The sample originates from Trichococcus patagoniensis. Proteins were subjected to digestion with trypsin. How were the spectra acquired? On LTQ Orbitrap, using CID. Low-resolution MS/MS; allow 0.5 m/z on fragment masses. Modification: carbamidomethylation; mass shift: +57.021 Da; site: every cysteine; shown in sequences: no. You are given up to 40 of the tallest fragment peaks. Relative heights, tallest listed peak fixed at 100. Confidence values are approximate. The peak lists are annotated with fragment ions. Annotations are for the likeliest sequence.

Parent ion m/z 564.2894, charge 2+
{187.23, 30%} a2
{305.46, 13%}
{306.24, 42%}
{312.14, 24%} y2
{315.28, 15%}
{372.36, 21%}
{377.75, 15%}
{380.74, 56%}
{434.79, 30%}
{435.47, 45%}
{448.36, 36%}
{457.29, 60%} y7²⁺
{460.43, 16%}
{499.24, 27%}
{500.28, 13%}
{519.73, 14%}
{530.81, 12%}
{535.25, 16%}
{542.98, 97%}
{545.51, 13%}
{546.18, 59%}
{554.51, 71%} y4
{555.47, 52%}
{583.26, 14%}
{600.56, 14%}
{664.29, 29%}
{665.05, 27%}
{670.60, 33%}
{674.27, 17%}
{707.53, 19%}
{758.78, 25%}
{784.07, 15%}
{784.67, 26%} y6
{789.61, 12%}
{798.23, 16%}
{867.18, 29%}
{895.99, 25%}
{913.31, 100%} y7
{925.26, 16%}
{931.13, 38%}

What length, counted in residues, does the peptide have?
The peptide is 9 residues long.

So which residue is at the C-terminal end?
Residue: arginine (R).

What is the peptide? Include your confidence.
TLEETELHR 0.90

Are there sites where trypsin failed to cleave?
No missed cleavages.